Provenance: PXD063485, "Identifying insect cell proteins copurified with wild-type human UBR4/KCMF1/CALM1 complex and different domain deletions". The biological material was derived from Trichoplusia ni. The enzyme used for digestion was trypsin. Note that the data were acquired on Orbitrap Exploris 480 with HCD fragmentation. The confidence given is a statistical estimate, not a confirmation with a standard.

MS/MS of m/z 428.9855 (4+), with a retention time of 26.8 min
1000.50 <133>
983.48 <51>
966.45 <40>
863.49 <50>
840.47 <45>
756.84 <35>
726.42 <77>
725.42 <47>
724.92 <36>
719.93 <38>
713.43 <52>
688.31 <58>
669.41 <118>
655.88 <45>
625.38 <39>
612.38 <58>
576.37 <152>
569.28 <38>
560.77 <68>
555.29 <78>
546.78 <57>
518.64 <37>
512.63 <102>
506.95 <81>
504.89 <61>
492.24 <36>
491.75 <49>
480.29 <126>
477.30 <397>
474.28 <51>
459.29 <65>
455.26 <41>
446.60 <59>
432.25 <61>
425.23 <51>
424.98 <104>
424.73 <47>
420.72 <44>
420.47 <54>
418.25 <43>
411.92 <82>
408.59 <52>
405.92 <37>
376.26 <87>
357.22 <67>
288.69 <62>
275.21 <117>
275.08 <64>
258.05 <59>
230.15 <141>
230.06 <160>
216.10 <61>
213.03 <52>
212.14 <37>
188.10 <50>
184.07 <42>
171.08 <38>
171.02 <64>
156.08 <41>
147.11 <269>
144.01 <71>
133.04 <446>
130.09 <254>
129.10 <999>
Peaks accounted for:
- y1, 147.11
- y2, 275.21
- y3, 376.26
- y4, 477.30
- y5, 576.37
- y5(2+), 288.69
- y6, 713.43
- y6(2+), 357.22
- y10(2+), 612.38
- y10(3+), 408.59
- y11(2+), 669.41
- y11(3+), 446.60
- y12(2+), 719.93
- y12(3+), 480.29
- b2, 275.08
- b8, 1000.50
- b9(2+), 569.28
- y1-18, 129.10
- y1-17, 130.09
- y4-18, 459.29
- y4-18(2+), 230.15
- b2-17, 258.05
- b8-17, 983.48
- b8-18(2+), 491.75
- b8-17(2+), 492.24
- b9-17(2+), 560.77
- a1, 133.04
- parent-17(4+), 424.73
- internal NT-28, 188.10
- internal NT, 216.10
Match: C(cam)NTNIRLQHVTTKK
Probability: 0.99
PTMs: carbamidomethylation on C1 | Calculated monoisotopic mass: 1711.9152 Da | Share of listed intensity explained: 68% | Bond coverage: 9 of 13 | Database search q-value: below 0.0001 | Source protein: Stromal cell-derived factor 2 (LOC113492843, A0A7E5VDG0) | Residues: 99-112 | Order not shown by the fragments: C1-N2, I5-Q8